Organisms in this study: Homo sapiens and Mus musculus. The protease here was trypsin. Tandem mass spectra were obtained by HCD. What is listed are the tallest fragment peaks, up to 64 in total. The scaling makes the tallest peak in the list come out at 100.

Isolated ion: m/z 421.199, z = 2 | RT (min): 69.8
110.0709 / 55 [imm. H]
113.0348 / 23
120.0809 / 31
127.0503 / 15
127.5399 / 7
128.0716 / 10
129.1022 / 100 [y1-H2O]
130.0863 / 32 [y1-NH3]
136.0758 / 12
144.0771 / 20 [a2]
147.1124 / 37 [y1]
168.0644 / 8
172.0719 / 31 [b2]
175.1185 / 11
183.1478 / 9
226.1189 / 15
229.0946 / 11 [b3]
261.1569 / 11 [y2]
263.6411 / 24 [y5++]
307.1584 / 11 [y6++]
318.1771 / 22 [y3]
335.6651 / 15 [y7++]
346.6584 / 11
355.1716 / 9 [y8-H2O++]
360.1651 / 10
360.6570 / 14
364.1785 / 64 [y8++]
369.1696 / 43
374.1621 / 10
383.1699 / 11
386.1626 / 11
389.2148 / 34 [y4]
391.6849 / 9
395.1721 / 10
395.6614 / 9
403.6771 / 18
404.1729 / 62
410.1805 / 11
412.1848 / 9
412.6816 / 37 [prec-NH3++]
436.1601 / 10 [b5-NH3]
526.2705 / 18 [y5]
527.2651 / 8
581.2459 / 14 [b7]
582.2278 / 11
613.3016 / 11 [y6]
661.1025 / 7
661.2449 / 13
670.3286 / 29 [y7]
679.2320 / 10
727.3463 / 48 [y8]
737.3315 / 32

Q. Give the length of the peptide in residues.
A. Its length is 9 residues.

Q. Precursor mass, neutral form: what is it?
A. The calculation (m/z − 1.00728) × 2 returns 840.383 Da.

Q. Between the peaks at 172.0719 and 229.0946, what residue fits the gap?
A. The gap amounts to 57.0227; the matching residue is glycine (G) at residue mass 57.0215.

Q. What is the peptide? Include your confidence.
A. {"NGGSHAGNK": "confident, 99%"}

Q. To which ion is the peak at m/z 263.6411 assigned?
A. The ion at m/z 263.6411 is y5++, corresponding to the last 5 residues (HAGNK), charge 2+.

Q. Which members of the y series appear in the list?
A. y1, y2, y3, y4, y5, y6, y7 and y8.